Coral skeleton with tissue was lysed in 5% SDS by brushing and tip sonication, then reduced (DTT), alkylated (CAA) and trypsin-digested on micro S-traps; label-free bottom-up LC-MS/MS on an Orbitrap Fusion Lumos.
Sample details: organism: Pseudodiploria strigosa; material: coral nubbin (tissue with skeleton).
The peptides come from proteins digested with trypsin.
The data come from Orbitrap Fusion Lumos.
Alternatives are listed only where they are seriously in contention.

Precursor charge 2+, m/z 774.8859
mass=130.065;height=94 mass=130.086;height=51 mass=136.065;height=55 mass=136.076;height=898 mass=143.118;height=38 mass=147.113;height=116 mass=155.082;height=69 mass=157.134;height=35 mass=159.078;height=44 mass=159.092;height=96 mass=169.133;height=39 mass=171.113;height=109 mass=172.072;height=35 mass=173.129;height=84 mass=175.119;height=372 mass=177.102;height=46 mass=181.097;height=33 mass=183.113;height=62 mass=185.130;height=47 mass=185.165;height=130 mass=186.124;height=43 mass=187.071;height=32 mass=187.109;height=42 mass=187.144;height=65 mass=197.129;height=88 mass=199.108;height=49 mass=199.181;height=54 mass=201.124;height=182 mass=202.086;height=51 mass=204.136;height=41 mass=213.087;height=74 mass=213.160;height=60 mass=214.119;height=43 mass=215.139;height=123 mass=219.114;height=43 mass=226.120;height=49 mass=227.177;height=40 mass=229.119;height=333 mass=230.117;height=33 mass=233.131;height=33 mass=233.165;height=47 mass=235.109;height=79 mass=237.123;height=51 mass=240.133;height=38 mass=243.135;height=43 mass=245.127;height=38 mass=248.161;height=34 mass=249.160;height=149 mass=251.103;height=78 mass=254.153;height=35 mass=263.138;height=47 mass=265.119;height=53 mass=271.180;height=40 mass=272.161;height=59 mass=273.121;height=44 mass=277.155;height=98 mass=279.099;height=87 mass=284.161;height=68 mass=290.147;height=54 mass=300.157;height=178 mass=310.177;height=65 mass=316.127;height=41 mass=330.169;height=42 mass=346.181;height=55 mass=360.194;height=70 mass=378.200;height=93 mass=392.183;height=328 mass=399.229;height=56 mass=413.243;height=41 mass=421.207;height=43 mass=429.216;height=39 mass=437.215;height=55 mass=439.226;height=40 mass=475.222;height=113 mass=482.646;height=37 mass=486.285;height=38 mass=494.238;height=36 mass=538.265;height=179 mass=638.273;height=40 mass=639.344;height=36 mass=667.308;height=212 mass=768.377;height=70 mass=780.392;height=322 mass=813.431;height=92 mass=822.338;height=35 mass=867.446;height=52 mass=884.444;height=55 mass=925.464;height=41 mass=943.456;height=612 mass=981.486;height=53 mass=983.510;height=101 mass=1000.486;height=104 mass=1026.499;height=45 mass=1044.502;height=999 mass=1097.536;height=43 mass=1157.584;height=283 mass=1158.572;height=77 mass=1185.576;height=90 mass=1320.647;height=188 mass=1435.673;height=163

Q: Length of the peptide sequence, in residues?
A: 12 residues long.

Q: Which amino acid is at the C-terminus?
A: That is arginine (R).

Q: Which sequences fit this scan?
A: IDYLTYLETFDR
Estimated probability: 0.99

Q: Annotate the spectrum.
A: 136.076 is immonium Y | 175.119 is y1 | 187.144 is int(LT-28) | 197.129 is int(LT-18) | 201.124 is a2 | 215.139 is int(LT) | 229.119 is b2 | 237.123 is int(TY-28) | 243.135 is int(LE) | 249.160 is int(YL-28) | 251.103 is int(DY-28) | 265.119 is int(TY) | 273.121 is y2-17 | 277.155 is int(YL) | 279.099 is int(DY) | 290.147 is y2 | 360.194 is int(YLT-18) | 378.200 is int(YLT) | 392.183 is b3 | 437.215 is y3 | 538.265 is y4 | 667.308 is y5 | 780.392 is y6 | 943.456 is y7 | 1026.499 is y8-18 | 1044.502 is y8 | 1157.584 is y9 | 1320.647 is y10 | 1435.673 is y11

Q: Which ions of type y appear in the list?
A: y1, y2, y3, y4, y5, y6, y7, y8, y9, y10 and y11.

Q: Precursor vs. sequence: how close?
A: The theoretical m/z is 774.8827, which gives an error of +4.2 ppm.

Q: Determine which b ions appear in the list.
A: b2 and b3.

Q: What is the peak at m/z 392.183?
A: m/z 392.183 represents b3, namely the first 3 residues (IDY), charge 1+.